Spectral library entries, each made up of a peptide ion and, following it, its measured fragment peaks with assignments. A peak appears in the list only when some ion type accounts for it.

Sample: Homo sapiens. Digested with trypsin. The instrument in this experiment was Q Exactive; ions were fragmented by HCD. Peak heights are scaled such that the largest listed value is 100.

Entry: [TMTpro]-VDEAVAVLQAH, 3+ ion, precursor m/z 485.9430
101.07,7 Imm-Q
102.06,12 Imm-E
110.07,34 Imm-H
143.12,28 internal-AV-CO
156.08,89 y1
171.11,20 internal-AV
172.11,2 internal-QA-CO
185.17,6 internal-VL-CO
200.10,5 internal-QA
209.10,10 y2-H2O
213.16,4 internal-VL
227.11,48 y2
242.15,23 internal-LQ
245.08,5 internal-DE
270.18,3 internal-VAV
284.20,5 internal-AVL
305.21,8 cleaved tag
313.19,6 internal-LQA
337.16,9 y3-H2O
338.15,19 y3-NH3
341.22,6 internal-VLQ
355.17,9 y3
376.29,8 a1
404.28,24 b1
412.26,5 internal-AVLQ
450.25,2 y4-H2O
468.26,22 y4
519.31,54 b2
567.33,11 y5
620.36,20 a3
638.36,12 y6
648.35,100 b3
691.40,16 a4
701.38,2 b4-H2O
719.39,85 b4
737.43,2 y7
790.46,3 a5
818.46,10 b5
889.50,7 b6
Confidence: 0.99

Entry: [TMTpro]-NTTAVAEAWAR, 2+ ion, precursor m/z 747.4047
112.09,12 Imm-R-NH3
158.09,17 y1-NH3
159.09,45 Imm-W
175.12,100 y1
229.13,18 y2-NH3
246.16,12 y2
305.21,22 cleaved tag
387.16,6 internal-EAW
391.26,8 a1
415.21,10 y3-NH3
419.26,19 b1
432.23,9 y3
458.20,7 internal-AEAW
503.27,71 y4
520.31,10 b2
621.35,12 b3
632.32,7 y5
692.39,40 b4
703.35,11 y6
791.46,22 b5
802.42,10 y7
862.49,13 b6
873.46,16 y8
974.51,14 y9
991.54,13 b7
1062.58,12 b8
1075.55,14 y10
Confidence: 0.99

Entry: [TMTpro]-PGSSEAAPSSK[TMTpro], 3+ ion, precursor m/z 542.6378
102.06,64 Imm-E
141.10,9 internal-AP-CO
157.10,37 internal-PS-CO
167.08,11 internal-PS-H2O
169.10,7 internal-AP
185.09,25 internal-PS
199.07,29 internal-SE-H2O
217.08,16 internal-SE
305.21,43 cleaved tag
361.72,34 y4++
451.32,53 y1
459.29,31 b2
518.33,12 a3
528.31,30 b3-H2O
538.35,76 y2
546.32,54 b3
605.36,9 a4
607.37,9 y3-H2O
615.34,56 b4-H2O
625.38,100 y3
633.35,52 b4
722.44,77 y4
734.40,19 a5
744.38,11 b5-H2O
762.40,99 b5
805.44,10 a6
833.43,58 b6
904.47,18 b7
Confidence: 0.99

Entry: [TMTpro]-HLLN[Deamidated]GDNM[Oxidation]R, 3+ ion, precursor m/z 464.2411
110.07,28 Imm-H
112.09,3 Imm-R-NH3
158.09,3 y1-NH3
173.06,2 internal-N[Deamidated]G
175.12,12 y1
221.64,25 b1++
258.16,2 y2-CH4SO
278.18,4 b2++
287.10,1 internal-GDN
288.08,2 internal-N[Deamidated]GD
305.21,16 cleaved tag
372.20,19 y3-CH4SO
392.24,2 b4++
414.28,37 a1
436.20,2 y3
442.27,100 b1
487.23,3 y4-CH4SO
527.36,4 a2
544.25,31 y5-CH4SO
555.36,11 b2
608.25,5 y5
659.27,44 y6-CH4SO
705.26,1 y6-H2O
723.27,7 y6
772.36,18 y7-CH4SO
836.35,1 y7
885.44,3 y8-CH4SO
Confidence: 0.99

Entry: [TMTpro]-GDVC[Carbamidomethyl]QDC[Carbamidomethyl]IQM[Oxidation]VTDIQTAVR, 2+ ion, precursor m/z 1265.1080
158.09,4 y1-NH3
175.12,31 y1
242.15,5 internal-IQ
257.16,4 y2-NH3
274.19,5 y2
305.21,6 cleaved tag
328.20,3 y3-NH3
345.22,10 y3
362.24,11 b1
404.12,4 internal-C[Carbamidomethyl]QD
429.24,4 y4-NH3
446.27,9 y4
477.26,64 b2
548.34,7 a3
557.30,3 y5-NH3
574.33,13 y5
576.33,23 b3
687.41,100 y6
708.37,7 a4
736.36,14 b4
785.41,3 y7-NH3
802.44,19 y7
836.42,4 a5
864.42,9 b5
903.49,15 y8
979.45,28 b6
1002.56,15 y9
1085.59,14 y10-CH4SO
1111.48,9 a7
1139.48,17 b7
1213.65,11 y11-CH4SO
1233.11,18 precursor-CH4SO++
1252.56,12 b8
1326.74,6 y12-CH4SO
1380.62,12 b9
1463.67,3 b10-CH4SO
1486.77,27 y13-CH4SO
1550.76,3 y13
1601.80,9 y14-CH4SO
1729.85,4 y15-CH4SO
1889.89,7 y16-CH4SO
1988.96,8 y17-CH4SO
Confidence: 0.99